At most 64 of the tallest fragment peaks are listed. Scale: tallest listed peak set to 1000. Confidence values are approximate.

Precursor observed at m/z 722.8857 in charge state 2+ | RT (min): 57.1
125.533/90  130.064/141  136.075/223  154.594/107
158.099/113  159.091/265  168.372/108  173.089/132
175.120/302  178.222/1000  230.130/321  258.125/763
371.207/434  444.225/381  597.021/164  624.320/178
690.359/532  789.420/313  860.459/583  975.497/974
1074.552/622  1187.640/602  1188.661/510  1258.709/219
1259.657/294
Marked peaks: 175.12 y1 +R; 444.23 y4 +GPD; 690.36 y6 +FV; 789.42 y7 +V; 860.46 y8 +A; 975.50 y9 +D; 1074.55 y10 +V; 1187.64 y11 +L; 258.13 b2 +WA; 371.21 b3 +L; 230.13 a2; 159.09 imm W
Hits:
1. WALVDAVFVGPDR [99%]
Modifications: none | Elemental formula: C68H101N17O18 | Share of listed intensity explained: 65% | Cleavages seen: 8 of 12 | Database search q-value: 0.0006 | From protein: Uncharacterized protein (I4F81_009508, A0ACC3CAJ8) | Residues: 180-192 | Observed mass: 1443.757 Da | Residues the ladder does not order: W1-A2, F8-V9, G10-D12

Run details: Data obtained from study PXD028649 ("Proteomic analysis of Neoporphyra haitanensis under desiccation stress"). The material is from Pyropia haitanensis. Experimental condition: material: thalli; treatment: hydrated (control). Peptides were produced with trypsin as the protease. Mass spectrometer: Orbitrap Fusion Lumos. Fragmentation method: HCD.